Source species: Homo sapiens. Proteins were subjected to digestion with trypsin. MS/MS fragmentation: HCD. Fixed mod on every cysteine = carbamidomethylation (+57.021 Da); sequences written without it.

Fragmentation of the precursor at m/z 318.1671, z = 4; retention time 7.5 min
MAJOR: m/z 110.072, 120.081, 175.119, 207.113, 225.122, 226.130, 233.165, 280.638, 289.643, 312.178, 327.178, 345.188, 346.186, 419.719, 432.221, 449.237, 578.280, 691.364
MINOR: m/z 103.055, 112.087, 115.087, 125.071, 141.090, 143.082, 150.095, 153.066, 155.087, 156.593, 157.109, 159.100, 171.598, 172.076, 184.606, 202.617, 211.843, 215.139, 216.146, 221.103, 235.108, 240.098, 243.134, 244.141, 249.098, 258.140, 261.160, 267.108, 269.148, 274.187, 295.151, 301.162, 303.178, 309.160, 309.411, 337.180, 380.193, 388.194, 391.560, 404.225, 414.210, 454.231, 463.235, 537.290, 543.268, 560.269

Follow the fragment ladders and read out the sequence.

A neutral mass of 1268.639 Da follows from the precursor at m/z 318.1671 with charge 4+.

y-ion ladder, read starting at the C-terminus, from H2O plus a proton (19.018):
y1 175.119: +156.101 = R
y2 312.178: +137.059 = H
y3 449.237: +137.059 = H
y4 578.280: +129.043 = E
y5 691.364: +113.084 = L/I
Whole peptide (MH+) minus the last y ion: 578.28 = a stretch of undetermined residues

Reading from the N-terminal end, the b series starts at a proton (1.007):
b2 244.141: +243.134 = a gap that may be D + K, or R + S (this step gives no order)
b3 345.188: +101.047 = T
b4 432.221: +87.033 = S

Across the two ladders, b 432.221 to the complement of y 691.364: 147.07 = F

Reading, N- to C-terminus: [243.134 Da]TSFLEHHR (unresolved stretches are given as masses). L is written for L/I.

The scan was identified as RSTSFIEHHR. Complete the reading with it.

The gap of 243.134 is RS, calculated 243.133.
Its calculated mass is 1268.637 Da, and the precursor gives 1268.639.

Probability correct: 0.99
Peaks accounted for: y1 175.119, y2 312.178, y2^2 156.593, y3 449.237, y3^2 225.122, y4 578.280, y4^2 289.643, y5 691.364, y5^2 346.186, y6^2 419.719, y7^2 463.235, y7^3 309.160, b2 244.141, b3 345.188, b4 432.221, y1-18 157.109, y2-17 295.151, y4-18 560.269, y4-18^2 280.638, y5-18^2 337.180, y7-18^2 454.231, b2-18 226.130, b3-18 327.178, b4-18 414.210, a2 216.146, a4 404.225, internal SF-28 207.113, internal IE-28 215.139, internal FI-28 233.165, internal SF 235.108, internal IE 243.134, internal EH-18 249.098, internal FI 261.160, internal EH 267.108, internal IEH 380.193, Imm-H 110.072, Imm-R-17 112.087, Imm-F 120.081